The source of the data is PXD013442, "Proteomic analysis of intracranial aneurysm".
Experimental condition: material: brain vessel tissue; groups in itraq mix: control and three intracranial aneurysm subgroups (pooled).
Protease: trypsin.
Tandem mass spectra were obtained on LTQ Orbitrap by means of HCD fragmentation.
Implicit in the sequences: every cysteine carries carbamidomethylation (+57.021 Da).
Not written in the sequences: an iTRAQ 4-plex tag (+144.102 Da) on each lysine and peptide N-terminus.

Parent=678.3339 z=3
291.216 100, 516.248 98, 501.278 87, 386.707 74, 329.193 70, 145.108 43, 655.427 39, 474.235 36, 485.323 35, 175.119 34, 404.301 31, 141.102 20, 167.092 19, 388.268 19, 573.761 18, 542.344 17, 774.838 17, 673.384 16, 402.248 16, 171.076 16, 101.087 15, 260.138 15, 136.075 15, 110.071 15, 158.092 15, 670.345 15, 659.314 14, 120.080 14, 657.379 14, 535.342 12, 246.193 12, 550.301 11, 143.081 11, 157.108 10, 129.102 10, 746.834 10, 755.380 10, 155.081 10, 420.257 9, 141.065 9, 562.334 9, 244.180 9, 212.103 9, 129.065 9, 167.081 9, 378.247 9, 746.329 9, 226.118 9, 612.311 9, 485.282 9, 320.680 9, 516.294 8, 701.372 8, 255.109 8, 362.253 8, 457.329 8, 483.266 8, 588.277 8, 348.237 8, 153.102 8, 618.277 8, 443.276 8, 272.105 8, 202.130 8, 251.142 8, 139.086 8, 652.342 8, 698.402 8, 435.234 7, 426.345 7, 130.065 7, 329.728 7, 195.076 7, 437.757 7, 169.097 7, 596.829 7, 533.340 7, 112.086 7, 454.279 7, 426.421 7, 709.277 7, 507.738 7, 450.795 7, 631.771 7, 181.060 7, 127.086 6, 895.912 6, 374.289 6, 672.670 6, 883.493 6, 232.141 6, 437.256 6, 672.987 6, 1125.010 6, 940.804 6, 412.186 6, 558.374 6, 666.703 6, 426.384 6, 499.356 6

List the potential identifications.
VLQGMVDDGSDDRPAGTR, secure, 99%

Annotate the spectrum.
175.119 (y1), 501.278 (y5), 251.142 (y5^2), 657.379 (y6), 329.193 (y6^2), 386.707 (y7^2), 516.248 (y10^2), 573.761 (y11^2), 746.329 (y14^2), 774.838 (y15^2), 244.180 (b1), 485.323 (b3), 542.344 (b4), 673.384 (b5), 157.108 (y1-H2O), 158.092 (y1-NH3), 483.266 (y5-H2O), 320.680 (y6-NH3^2), 755.380 (y7-NH3), 507.738 (y10-NH3^2), 457.329 (a3), 226.118 (int. PAG), 112.086 (immonium R-NH3), 145.108 (intact tag), 746.834 (y14^2 iso1)

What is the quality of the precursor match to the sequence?
The theoretical m/z is 678.3328, which gives an error of +1.6 ppm.

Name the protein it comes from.
PDZ and LIM domain protein 3 (PDLIM3, Q53GG5), residues 255 to 272.